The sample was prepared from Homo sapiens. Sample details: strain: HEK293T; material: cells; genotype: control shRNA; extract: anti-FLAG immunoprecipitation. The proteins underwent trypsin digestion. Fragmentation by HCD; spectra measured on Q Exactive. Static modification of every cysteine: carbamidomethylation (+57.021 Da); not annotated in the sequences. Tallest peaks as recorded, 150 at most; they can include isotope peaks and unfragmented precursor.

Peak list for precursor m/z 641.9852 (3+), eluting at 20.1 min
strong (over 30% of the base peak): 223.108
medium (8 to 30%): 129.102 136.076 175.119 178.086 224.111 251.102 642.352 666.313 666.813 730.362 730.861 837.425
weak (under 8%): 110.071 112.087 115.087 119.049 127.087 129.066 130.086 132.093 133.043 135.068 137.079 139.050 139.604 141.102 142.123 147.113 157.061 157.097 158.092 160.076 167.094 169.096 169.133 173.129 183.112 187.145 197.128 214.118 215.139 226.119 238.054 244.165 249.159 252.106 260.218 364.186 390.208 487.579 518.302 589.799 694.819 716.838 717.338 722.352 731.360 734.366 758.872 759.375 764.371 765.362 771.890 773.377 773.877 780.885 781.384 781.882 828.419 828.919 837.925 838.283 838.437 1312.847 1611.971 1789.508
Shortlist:
1. SYLTPVRDEESESQRK | fairly high
PTMs: none
Elemental formula: C80H130N24O31
Calculated mass: 1922.9334 Da
Intensity explained: 66%
Taxon: Homo sapiens
Residues the ladder does not order: S1-Y2, P5-E12, S13-R15
Matched peaks: 147.113 [y1], 518.302 [y4], 730.362 [y12(2+)], 780.885 [y13(2+)], 837.425 [y14(2+)], 251.102 [b2], 364.186 [b3], 129.102 [y1-18], 130.086 [y1-17], 828.419 [y14-18(2+)], 828.919 [y14-17(2+)], 694.819 [b12-18(2+)], 223.108 [a2], 169.133 [PV-28 internal], 187.145 [LT-28 internal], 197.128 [PV internal], 215.139 [LT internal], 112.087 [imm R-17], 136.076 [imm Y], 137.079 [imm Y isotope], 224.111 [a2 isotope], 252.106 [b2 isotope], 730.861 [y12(2+) isotope], 731.360 [y12(2+) 2nd isotope], 781.384 [y13(2+) isotope], 781.882 [y13(2+) 2nd isotope], 837.925 [y14(2+) isotope]